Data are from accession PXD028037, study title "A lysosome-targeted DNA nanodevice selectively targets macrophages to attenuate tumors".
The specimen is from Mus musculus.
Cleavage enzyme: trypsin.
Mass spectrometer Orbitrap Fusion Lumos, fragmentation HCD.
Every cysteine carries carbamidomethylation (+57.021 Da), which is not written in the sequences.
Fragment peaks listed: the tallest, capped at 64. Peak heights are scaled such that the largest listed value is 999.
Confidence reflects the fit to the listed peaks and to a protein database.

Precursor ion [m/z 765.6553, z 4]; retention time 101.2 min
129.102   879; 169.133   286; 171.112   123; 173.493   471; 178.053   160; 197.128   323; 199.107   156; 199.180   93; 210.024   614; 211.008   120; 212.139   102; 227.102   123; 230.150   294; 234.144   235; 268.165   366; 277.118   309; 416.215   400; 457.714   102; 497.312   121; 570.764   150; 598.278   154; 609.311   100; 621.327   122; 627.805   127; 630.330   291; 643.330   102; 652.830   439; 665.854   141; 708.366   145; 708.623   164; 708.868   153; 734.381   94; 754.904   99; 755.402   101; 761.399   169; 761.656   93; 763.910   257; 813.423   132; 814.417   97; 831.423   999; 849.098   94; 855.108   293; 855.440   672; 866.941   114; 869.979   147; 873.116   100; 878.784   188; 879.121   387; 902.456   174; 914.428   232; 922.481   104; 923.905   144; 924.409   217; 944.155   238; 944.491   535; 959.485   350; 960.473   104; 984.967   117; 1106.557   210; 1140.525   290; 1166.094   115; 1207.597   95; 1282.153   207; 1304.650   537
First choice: KTPVAPGPPSHFSPNKLPTFGAPGQSLDSK
Posterior probability: 0.90
Also possible: none
PTMs: none
Chemical formula: C139H215N37O41
Protein's organism: Mus musculus
Observed mass: 3058.592 Da
Fragment annotation: 831.423 -> y8 | 129.102 -> y1-H2O | 855.440 -> y25^3+i | 1304.650 -> y13 | 944.491 -> y28^3+i | 652.830 -> y13^2 | 416.215 -> y8^2 | 879.121 -> y26^3+i | 268.165 -> PVA internal | 959.485 -> y10 | 230.150 -> b2 | 855.108 -> y25^3 | 944.155 -> y28^3 | 234.144 -> y2 | 1106.557 -> y11 | 1282.153 -> y25^2 | 878.784 -> y26^3 | 902.456 -> y9 | 761.399 -> parent-NH3^4 | 708.623 -> y28^4+i | 708.868 -> y28^4+2i | 869.979 -> b17-NH3^2 | 708.366 -> y28^4 | 813.423 -> y8-H2O | 497.312 -> b5 | 922.481 -> y18^2 | 643.330 -> b13-H2O^2 | 212.139 -> b2-H2O | 1207.597 -> y12 | 734.381 -> y7 | 761.656 -> parent-NH3^4+i